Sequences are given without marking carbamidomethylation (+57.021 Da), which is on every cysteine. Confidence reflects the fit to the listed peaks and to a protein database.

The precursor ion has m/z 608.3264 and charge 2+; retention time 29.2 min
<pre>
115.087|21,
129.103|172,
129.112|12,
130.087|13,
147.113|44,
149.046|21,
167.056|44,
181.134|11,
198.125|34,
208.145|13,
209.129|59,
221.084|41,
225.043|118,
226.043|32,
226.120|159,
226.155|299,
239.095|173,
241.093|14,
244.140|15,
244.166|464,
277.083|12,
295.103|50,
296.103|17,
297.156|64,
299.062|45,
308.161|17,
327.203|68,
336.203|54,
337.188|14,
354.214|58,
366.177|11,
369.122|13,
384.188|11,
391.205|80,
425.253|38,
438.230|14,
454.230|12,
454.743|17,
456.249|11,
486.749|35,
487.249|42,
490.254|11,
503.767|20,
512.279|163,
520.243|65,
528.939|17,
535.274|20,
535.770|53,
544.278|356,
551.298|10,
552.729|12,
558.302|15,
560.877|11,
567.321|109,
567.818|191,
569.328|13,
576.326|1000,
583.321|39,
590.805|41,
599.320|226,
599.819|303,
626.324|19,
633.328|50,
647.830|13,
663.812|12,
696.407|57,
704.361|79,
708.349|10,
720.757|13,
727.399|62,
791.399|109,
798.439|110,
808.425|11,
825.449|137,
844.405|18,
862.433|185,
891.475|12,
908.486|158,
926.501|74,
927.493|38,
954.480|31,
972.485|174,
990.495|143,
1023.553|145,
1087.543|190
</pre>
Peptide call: KPQASALEM[Oxidation]PK
How sure: very high
Not ruled out: none close
Mods: oxidation on M9; Molecular formula: C52H90N14O17S; Theoretical neutral mass: 1214.6329 Da; Matched intensity: 82%; Bonds covered: 10 of 10; Protein match: Ethanolamine kinase 2 (ETNK2, Q9NVF9); Residues: 376-386; Species: Homo sapiens; Precursor neutral mass: 1214.638 Da; Order not shown by the fragments: none
Fragment assignments: 576.326 (p-CH4SO²⁺) | 244.166 (y2) | 544.278 (y10²⁺) | 599.819 (p-NH3²⁺) | 226.155 (b2) | 599.320 (p-H2O²⁺) | 1087.543 (y10) | 862.433 (y8) | 972.485 (b9) | 129.103 (y1-H2O) | 512.279 (b5) | 226.120 (int PQ) | 908.486 (b9-CH4SO) | 1023.553 (y10-CH4SO) | 990.495 (y9) | 825.449 (b8) | 798.439 (y8-CH4SO) | 791.399 (y7) | 391.205 (y3) | 704.361 (y6) | 926.501 (y9-CH4SO) | 327.203 (y3-CH4SO) | 520.243 (y4) | 297.156 (int PQA) | 727.399 (y7-CH4SO) | 209.129 (b2-NH3) | 354.214 (b3) | 696.407 (b7) | 336.203 (b3-H2O) | 535.770 (y10-NH3²⁺) | 633.328 (y5) | 147.113 (y1) | 487.249 (b9²⁺ iso1) | 583.321 (b6) | 425.253 (b4) | 486.749 (b9²⁺) | 198.125 (int PQ-CO) | 954.480 (b9-H2O) | 535.274 (b10²⁺) | 308.161 (y5-H2O²⁺) | 337.188 (b3-NH3) | 569.328 (y5-CH4SO) | 208.145 (b2-H2O) | 130.087 (y1-NH3) | 384.188 (int PQAS) | 808.425 (b8-NH3) | 456.249 (y4-CH4SO)

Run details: Derived from Homo sapiens. Peptide fragmentation: HCD.